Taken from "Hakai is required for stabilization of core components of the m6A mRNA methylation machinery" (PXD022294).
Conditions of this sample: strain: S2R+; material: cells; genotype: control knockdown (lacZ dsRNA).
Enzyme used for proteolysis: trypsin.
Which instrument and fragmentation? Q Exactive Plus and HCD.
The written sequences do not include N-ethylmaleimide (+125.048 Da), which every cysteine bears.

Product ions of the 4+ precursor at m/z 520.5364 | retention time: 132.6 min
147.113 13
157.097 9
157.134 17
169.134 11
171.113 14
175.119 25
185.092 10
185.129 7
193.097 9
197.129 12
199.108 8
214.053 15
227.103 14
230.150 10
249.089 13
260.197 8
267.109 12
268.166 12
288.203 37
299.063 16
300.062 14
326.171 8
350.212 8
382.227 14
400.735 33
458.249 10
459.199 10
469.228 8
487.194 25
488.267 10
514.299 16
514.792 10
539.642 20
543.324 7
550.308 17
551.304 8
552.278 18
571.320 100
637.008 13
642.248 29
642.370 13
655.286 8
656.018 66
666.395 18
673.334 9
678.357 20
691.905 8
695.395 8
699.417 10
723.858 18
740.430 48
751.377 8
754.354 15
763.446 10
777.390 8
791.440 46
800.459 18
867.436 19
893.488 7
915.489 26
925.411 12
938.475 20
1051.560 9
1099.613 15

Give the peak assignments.
175.119 y1 +R
288.203 y2 +I
514.299 y4 +PE
571.320 y5 +G
699.417 y6 +K
350.212 y6++
800.459 y7 +T
400.735 y7++
915.489 y8 +D
458.249 y8++
514.792 y9++ +L
1099.613 y10 +A
550.308 y10++
642.370 y12++ +AI
691.905 y13++ +V
740.430 y14++ +P
539.642 y15+++ +H
637.008 y17+++ +YE
656.018 y18+++ +G
171.113 b2 +LG
867.436 b8
1051.560 b10 +IA
157.134 internal-AI-CO
169.134 internal-PV-CO
185.129 internal-AI
197.129 internal-PV
199.108 internal-PE-CO
227.103 internal-PE
230.150 internal-TK
267.109 internal-EH
268.166 internal-PVA
487.194 internal-GYEH

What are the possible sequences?
LGYEHPVAIALDTKGPEIR (secure, 99%)

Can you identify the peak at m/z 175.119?
Ion: y1. m/z: 175.119. Corresponds to the last residue (R), charge 1+.

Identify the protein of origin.
Pyruvate kinase (Pyk, O62619), residues 105 to 123.